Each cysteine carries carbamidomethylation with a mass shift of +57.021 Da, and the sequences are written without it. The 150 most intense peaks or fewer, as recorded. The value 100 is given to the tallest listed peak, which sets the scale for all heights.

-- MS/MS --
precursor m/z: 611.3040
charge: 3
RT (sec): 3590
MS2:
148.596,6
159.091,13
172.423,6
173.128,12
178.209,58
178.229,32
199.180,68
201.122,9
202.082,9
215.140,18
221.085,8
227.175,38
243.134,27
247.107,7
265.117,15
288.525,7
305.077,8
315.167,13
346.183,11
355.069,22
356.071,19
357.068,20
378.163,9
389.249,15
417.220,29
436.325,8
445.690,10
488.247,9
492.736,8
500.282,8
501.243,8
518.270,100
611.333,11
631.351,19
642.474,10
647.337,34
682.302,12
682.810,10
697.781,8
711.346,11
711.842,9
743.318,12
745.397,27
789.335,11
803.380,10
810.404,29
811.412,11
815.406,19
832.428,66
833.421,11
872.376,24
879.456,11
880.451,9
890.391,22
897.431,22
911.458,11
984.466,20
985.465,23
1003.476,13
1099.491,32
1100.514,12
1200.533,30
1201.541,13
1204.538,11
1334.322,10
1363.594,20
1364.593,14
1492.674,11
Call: LLLEYTDSSYEEK[GG]K - 65%; else LLLEYTDSSYEEKK[GG] - 35%
Too few site-determining ions to place the modification firmly.
Observed mass: 1830.890 Da
What each peak is (best match):
199.180 a2
227.175 b2
647.337 y4
1099.491 y8
1200.533 y9
810.404 y5
985.465 y7 isotope
897.431 y6
1363.594 y10
984.466 y7
389.249 y2
1364.593 y10 isotope
1201.541 y9 isotope
315.167 y4-H2O++
682.302 y10++
811.412 y5 isotope
803.380 y12++
682.810 y10++ isotope
500.282 y3-H2O
492.736 y7++

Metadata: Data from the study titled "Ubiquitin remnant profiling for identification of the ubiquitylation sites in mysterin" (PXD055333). The sample is from Homo sapiens. The sample: strain: HEK293T; material: cells; genotype: mysterin RING finger mutant (H4014N) overexpression; extract: K-ε-GG ubiquitin remnant peptide enrichment. Protein digestion was performed with trypsin. The peptide ions were fragmented by HCD; the mass spectrometer was Orbitrap Fusion Lumos.